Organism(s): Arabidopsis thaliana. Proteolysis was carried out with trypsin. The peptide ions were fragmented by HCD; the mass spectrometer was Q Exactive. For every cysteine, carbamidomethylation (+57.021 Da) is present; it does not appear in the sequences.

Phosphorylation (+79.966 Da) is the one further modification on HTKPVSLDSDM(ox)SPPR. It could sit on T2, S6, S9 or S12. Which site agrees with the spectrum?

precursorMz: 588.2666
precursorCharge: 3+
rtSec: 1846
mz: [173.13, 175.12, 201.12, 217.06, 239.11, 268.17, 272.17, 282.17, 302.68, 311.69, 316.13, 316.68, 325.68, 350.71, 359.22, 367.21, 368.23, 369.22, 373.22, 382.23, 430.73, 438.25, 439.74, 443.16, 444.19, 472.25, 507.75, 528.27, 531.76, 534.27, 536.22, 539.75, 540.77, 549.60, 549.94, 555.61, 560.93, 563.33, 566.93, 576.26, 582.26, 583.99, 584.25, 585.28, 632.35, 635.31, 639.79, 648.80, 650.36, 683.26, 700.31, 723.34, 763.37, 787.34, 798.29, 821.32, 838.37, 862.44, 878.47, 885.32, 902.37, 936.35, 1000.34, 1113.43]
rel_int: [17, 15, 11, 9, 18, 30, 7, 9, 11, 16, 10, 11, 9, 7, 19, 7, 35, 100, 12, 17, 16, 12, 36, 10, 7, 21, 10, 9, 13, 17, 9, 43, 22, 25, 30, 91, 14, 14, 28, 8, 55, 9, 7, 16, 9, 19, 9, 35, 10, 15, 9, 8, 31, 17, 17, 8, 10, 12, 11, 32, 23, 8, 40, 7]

A fit to b10++ at 540.77, y5+ at 683.26 and y6+ at 798.29 is obtained with S12 and not with S9. Judged by b8++ at 439.74, y7+ at 885.32 and y8+ at 1000.34, the fit is to S12 and not to S6. Looking at b8++ at 439.74, y7+ at 885.32 and y8+ at 1000.34, the match is with S12, not with T2. Modification site S12, peptide HTKPVSLDSDM(ox)S(ph)PPR.

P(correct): 0.99
Peak annotations: 175.12 (y1+); 272.17 (y2+); 369.22 (y3+); 536.22 (y4+); 683.26 (y5+); 798.29 (y6+); 885.32 (y7+); 443.16 (y7++); 1000.34 (y8+); 1113.43 (y9+); 239.11 (b2+); 367.21 (b3+); 563.33 (b5+); 282.17 (b5++); 650.36 (b6+); 325.68 (b6++); 382.23 (b7++); 878.47 (b8+); 439.74 (b8++); 540.77 (b10++); 438.25 (y4-H3PO4+); 585.28 (y5-H3PO4+); 700.31 (y6-H3PO4+); 787.34 (y7-H3PO4+); 821.32 (y7-CH4SO+); 902.37 (y8-H3PO4+); 936.35 (y8-CH4SO+); 632.35 (b6-H2O+); 316.68 (b6-H2O++); 373.22 (b7-H2O++); 430.73 (b8-H2O++); 531.76 (b10-H2O++); 648.80 (b12-H3PO4++); 555.61 (p-H3PO4+++); 566.93 (p-CH4SO+++); 582.26 (p-H2O+++); 173.13 (int SL-CO); 201.12 (int SL)